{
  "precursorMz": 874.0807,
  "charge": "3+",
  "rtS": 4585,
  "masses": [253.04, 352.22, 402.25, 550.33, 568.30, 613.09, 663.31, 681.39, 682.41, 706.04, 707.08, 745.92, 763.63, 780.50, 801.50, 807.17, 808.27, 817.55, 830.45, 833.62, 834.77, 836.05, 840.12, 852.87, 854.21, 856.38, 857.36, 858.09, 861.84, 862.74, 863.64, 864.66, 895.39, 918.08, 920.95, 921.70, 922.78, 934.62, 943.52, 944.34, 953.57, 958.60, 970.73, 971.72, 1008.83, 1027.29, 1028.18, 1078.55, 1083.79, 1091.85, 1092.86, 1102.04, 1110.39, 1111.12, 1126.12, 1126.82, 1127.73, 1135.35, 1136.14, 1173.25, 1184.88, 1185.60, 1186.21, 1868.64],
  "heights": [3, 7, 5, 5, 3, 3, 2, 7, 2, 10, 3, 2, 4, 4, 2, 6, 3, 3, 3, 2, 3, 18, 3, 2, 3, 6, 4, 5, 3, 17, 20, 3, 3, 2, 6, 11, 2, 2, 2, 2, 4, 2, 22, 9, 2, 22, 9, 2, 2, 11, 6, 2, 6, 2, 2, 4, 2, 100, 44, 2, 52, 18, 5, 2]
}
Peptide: DHVSEIVDISDADRDAFFADINR
Est. probability: 99%
Calculated monoisotopic mass: 2619.2201 Da
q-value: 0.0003
Protein: Diadenosine tetraphosphate (Ap4A) hydrolase (SAMN02745229_03994, A0A1M6FZ91)
Location: 52-74
Residues the ladder does not order: A12-D13, R14-D15, A16-D20, I21-R23
Assigned peaks:
1135.35 y20++
1184.88 y21++
970.73 y17++
1027.29 y18++
863.64 y15++
836.05 y22+++
1091.85 y19++
706.04 y12++
352.22 b3
681.39 b6
920.95 y16++
807.17 y14++
402.25 y3
550.33 b5-H2O
953.57 y8
763.63 y13++
780.50 b7
568.30 b5
613.09 y10++
253.04 b2
895.39 b8
1126.12 y20-H2O++
682.41 b6 13C
934.62 b17-H2O++

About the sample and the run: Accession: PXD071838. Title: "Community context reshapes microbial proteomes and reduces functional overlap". The digestion used trypsin. MS2 fragmentation method: CID. Fragments were measured at unit resolution, so match them within 0.5 m/z.